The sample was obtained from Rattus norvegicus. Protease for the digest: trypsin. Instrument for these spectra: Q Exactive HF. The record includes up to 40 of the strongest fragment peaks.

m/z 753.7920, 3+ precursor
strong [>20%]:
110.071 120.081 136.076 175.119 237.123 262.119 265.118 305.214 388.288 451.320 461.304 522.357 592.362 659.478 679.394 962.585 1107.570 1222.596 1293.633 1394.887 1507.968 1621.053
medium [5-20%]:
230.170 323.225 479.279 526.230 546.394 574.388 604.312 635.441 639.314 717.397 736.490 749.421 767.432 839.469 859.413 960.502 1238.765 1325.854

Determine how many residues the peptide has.
Residues: 14.

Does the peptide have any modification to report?
Yes. The peptide carries the following: a TMTpro tag on K8 and a TMTpro tag on K14.

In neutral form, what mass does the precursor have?
Neutral mass: 2258.354 Da; formula: (m/z − 1.00728) × 3.

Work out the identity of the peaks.
451.320 [y1+]; 522.357 [y2+]; 635.441 [y3+]; 736.490 [y4+]; 962.585 [y6+]; 1394.887 [y7+]; 1507.968 [y8+]; 1621.053 [y9+]; 265.118 [b2+]; 526.230 [b4+]; 639.314 [b5+]; 237.123 [a2+]; 262.119 [FN internal]; 546.394 [IK(+304.21) internal]; 659.478 [LIK(+304.21) internal]; 120.081 [imm. F]; 136.076 [imm. Y]; 305.214 [whole tag]

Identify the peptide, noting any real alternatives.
{"TYFNILIK(+304.21)PETLAK(+304.21)": 0.99}

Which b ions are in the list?
b2, b4 and b5.

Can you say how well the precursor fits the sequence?
The expected m/z is 753.7918, making the error +0.3 ppm.

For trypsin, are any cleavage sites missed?
Missed sites: 0.

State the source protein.
Nardilysin (Nrdc, P47245), residues 812 to 825.